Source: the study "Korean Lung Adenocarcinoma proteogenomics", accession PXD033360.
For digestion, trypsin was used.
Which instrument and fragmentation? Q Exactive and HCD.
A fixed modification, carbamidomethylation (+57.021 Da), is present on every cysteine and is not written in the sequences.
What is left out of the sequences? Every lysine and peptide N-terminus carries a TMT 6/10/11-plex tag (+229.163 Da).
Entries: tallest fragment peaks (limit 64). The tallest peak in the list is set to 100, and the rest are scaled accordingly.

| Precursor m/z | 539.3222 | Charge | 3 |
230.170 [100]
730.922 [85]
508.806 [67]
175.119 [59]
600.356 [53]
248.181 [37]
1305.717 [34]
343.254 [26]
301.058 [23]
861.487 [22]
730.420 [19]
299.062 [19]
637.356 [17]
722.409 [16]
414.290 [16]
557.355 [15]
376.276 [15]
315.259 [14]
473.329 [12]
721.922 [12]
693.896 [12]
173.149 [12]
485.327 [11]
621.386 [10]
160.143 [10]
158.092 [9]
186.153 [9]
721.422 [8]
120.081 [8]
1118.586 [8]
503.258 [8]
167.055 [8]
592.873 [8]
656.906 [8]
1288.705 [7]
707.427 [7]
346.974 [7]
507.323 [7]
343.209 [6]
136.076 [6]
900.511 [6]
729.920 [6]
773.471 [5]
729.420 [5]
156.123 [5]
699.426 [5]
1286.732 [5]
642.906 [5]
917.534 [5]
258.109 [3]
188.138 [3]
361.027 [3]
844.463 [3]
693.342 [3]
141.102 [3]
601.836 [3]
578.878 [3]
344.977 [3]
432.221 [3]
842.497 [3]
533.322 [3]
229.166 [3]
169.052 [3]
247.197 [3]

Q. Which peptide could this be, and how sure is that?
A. LAADVGKAGAER
Posterior probability: 0.99

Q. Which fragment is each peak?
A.
158.092 y1-NH3
175.119 y1
230.170 whole tag
258.109 int(AAD)
315.259 a1
343.254 b1
414.290 b2
432.221 y4
485.327 b3
503.258 y5
508.806 y8^2
533.322 precursor-H2O^3
557.355 b7^2
592.873 b8^2
600.356 b4
601.836 y10^2
621.386 b9^2
637.356 y11^2
656.906 b10^2
699.426 b5
721.422 b11^2
721.922 b11^2+i
842.497 y6-H2O
900.511 y7-NH3
917.534 y7